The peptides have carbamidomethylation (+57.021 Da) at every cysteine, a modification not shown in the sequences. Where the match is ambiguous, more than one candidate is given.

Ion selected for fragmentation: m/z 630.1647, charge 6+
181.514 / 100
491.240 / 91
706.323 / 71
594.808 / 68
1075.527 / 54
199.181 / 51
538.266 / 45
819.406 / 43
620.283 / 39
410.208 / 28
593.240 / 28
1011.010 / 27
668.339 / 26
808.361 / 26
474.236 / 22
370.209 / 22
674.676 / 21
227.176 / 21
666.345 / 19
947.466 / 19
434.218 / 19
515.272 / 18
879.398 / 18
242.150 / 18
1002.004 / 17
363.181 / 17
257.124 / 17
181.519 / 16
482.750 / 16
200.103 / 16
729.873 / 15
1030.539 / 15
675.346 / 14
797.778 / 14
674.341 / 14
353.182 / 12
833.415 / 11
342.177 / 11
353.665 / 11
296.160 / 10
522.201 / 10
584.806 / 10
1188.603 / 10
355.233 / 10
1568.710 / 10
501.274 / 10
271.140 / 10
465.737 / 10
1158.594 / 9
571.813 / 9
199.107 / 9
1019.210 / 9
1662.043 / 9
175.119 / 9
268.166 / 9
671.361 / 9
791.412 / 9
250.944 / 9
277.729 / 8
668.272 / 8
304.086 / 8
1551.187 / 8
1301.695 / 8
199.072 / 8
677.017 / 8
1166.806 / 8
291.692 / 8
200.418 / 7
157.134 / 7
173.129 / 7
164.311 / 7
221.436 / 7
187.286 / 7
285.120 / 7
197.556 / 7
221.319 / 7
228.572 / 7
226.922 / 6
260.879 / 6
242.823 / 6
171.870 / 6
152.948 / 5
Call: LLPTYCALLQQLAAAGAPEVQLHEPVLATSEGAGMR (confidence 90%)
Calculated mass: 3774.9437 Da | Backbone bonds with an ion: 12 of 35 | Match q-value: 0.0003 | Protein's organism: Chlamydomonas reinhardtii | Observed mass: 3774.945 Da | Residues the ladder does not order: P3-A7, L8-Q11, L12-A17, P18-E24, P25-L27, T29-S30, G34-M35
Explained peaks: y5 (491.240), internal PTYCAL (706.323), y12²⁺ (594.808), a2 (199.181), b7 (819.406), y6 (620.283), internal PTYCA (593.240), y19²⁺ (1011.010), y8 (808.361), internal LQQ (370.209), y19³⁺ M+1 (674.676), b2 (227.176), y4 (434.218), y9 (879.398), y19-H2O²⁺ (1002.004), y3 (363.181), internal AAG (200.103), y19³⁺ (674.341), internal PTYC (522.201), y12 (1188.603), internal LLQ (355.233), internal AAAG (271.140), y1 (175.119), a7 (791.412), b11 (1301.695)

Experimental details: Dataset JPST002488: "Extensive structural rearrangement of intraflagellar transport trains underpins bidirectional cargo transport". In terms of species, the sample is from Chlamydomonas reinhardtii. Recorded for this sample: strain: CC-4422 (dhc1b-3, mt+); genotype: dhc1b-3 temperature-sensitive dynein-2 heavy chain mutant; material: cilia; treatment: 34 °C for 10 hours, in situ DSSO cross-linking; medium: Tris-acetate-phosphate (TAP); extract: DSSO cross-linked peptides, size exclusion chromatography fraction; fraction: SEC B2. Digest: trypsin. Mass spectrometer used: Orbitrap Eclipse.